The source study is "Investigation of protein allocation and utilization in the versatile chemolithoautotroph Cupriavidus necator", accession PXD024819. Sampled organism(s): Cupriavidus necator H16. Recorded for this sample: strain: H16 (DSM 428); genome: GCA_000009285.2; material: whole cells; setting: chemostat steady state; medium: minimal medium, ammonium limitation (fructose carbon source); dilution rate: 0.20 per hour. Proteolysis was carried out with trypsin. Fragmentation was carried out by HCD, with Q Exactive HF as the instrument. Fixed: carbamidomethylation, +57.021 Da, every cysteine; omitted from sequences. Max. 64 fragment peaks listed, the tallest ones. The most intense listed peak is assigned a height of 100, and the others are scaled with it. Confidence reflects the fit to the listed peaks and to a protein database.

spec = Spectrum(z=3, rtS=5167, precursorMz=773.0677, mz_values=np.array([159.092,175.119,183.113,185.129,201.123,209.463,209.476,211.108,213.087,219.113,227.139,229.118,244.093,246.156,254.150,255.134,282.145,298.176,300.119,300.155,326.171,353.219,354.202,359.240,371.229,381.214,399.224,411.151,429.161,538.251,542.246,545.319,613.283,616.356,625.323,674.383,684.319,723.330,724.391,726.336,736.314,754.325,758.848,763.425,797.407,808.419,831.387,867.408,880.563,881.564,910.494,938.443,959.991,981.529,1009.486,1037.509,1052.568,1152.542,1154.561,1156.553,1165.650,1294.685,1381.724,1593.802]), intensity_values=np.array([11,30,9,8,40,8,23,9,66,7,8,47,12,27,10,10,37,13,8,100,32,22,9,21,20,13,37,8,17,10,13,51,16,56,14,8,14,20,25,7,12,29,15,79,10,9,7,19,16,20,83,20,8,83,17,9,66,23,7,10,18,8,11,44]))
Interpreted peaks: 300.155 b3+, 981.529 y8+, 910.494 y7+, 763.425 y6+, 1052.568 y9+, 213.087 internal PD, 616.356 y5+, 545.319 y4+, 229.118 b2+, 1593.802 y14+, 201.123 a2+, 282.145 b3-H2O+, 399.224 b4+, 326.171 internal PDI, 175.119 y1+, 246.156 y2+, 724.391 b7+, 1152.542 b11+, 359.240 y3+, 371.229 a4+, 1165.650 y10+, 429.161 internal PDSE, 613.283 internal PDSELA, 381.214 b4-H2O+, 542.246 internal PDSEL, 1381.724 y12+, 159.092 immonium W, 538.251 internal PDIPD, 797.407 y14++, 211.108 b2-H2O+, 185.129 internal LA, 300.119 internal PDS, 959.991 y17++, 1294.685 y11+, 219.113 internal AF
Top candidate: EVAVPDIPDSELAAFFAWLAR (0.99)
PTMs: none
Monoisotopic mass: 2316.1790 Da
Precursor mass error: +1.0 ppm
Matched intensity: 75%
Cleavages seen: 16 of 20
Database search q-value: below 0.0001
Taxon: Cupriavidus necator